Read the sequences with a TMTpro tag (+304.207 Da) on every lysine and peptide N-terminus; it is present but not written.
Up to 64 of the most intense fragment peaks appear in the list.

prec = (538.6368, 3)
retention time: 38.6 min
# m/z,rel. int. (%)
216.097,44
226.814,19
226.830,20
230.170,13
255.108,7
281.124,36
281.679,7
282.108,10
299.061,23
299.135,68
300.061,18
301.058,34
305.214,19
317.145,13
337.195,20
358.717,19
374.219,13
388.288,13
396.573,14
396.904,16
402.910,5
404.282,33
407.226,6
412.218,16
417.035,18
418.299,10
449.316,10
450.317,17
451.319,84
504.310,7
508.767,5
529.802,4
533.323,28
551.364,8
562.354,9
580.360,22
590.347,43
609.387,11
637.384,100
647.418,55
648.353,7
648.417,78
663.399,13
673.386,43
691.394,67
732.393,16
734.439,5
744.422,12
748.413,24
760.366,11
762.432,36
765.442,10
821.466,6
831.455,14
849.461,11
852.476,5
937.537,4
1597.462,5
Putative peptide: VEGTASQGQ[+0.9840]K
Est. probability: 99%
Error: -2.0 ppm | Matched intensity: 50% | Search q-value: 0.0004
Fragment assignments:
* 637.384 = y(3)
* 451.319 = y(1)
* 691.394 = b(4)
* 216.097 = int(SQ)
* 673.386 = b(4)-H2O
* 590.347 = b(3)
* 762.432 = b(5)
* 404.282 = b(1)
* 533.323 = b(2)
* 748.413 = y(4)-NH3
* 580.360 = y(2)
* 305.214 = tag ion
* 831.455 = b(6)-H2O
* 317.145 = int(GTAS)
* 663.399 = a(4)
* 744.422 = b(5)-H2O
* 849.461 = b(6)
* 765.442 = y(4)
* 562.354 = a(3)
* 821.466 = a(6)
* 734.439 = a(5)
* 852.476 = y(5)

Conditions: The protease here was trypsin. Analysis was carried out on Orbitrap Fusion Lumos.